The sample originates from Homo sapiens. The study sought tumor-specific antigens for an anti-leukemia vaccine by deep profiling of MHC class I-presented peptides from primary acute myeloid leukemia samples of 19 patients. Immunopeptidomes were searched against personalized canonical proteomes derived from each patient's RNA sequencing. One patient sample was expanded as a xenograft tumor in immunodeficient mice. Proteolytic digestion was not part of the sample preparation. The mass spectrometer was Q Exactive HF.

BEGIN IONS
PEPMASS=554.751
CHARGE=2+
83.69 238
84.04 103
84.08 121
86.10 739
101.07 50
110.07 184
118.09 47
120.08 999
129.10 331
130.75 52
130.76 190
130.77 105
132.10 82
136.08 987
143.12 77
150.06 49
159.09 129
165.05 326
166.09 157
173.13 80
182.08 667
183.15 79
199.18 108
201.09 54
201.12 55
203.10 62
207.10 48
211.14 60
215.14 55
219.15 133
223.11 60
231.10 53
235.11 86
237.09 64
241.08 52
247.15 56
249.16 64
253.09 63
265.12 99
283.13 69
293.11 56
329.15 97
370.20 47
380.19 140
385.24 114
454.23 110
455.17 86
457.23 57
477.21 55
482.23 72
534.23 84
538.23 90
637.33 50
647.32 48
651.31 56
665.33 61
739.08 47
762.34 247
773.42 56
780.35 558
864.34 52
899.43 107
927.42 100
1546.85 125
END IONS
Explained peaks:
  182.08 y_1+
  329.15 y_2+
  380.19 b_3+
  665.33 b_6+
  780.35 b_7+
  927.42 b_8+
  477.21 b_4-H2O+
  534.23 b_5-H2O+
  647.32 b_6-H2O+
  762.34 b_7-H2O+
  215.14 a_2+
  637.33 a_6+
  899.43 a_8+
  253.09 int(HD)
  84.04 E-H2O immonium
  86.10 L/I immonium
  110.07 H immonium
  120.08 F immonium
  136.08 Y immonium
Assignment: EIHDGLDFY
Assignment confidence: near certain, 99%
Molecular formula: C51H69N11O17 | Explained intensity: 56% | Bond coverage: 4 of 8 | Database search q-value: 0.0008 | Protein match: 60S ribosomal export protein NMD3 (NMD3, Q96D46) | Position in protein: 190-198 | Protein's organism: Homo sapiens | Measured neutral mass: 1107.487 Da | Residues whose order the peaks leave open: E1-H3, D4-L6